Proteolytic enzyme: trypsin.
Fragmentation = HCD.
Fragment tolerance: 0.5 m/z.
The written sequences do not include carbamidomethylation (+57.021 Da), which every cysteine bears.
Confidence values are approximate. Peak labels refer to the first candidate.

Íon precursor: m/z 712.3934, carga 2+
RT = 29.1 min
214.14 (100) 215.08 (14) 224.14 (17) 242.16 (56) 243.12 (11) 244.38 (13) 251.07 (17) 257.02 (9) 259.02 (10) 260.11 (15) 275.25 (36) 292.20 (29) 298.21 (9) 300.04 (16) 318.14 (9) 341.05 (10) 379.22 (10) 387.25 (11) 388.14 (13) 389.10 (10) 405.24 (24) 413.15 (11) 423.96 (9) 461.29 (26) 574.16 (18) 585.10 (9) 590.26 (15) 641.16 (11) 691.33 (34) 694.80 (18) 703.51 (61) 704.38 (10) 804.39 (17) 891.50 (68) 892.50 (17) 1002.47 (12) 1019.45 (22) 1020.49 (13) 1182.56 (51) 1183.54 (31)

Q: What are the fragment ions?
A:
mz,ion
214.14,a2
891.50,y8
703.51,parent-H2O²⁺
242.16,b2
1182.56,y10
275.25,y2
691.33,y6
1183.54,y10 13C
461.29,y4
405.24,b3
1019.45,y9
224.14,b2-H2O
892.50,y8 13C
804.39,y7
590.26,y5
1020.49,y9 13C
388.14,b3-NH3
1002.47,y9-NH3
387.25,b3-H2O

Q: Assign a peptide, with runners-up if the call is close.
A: QIYQSITESVKK
ID confidence: 0.99
Could also be: -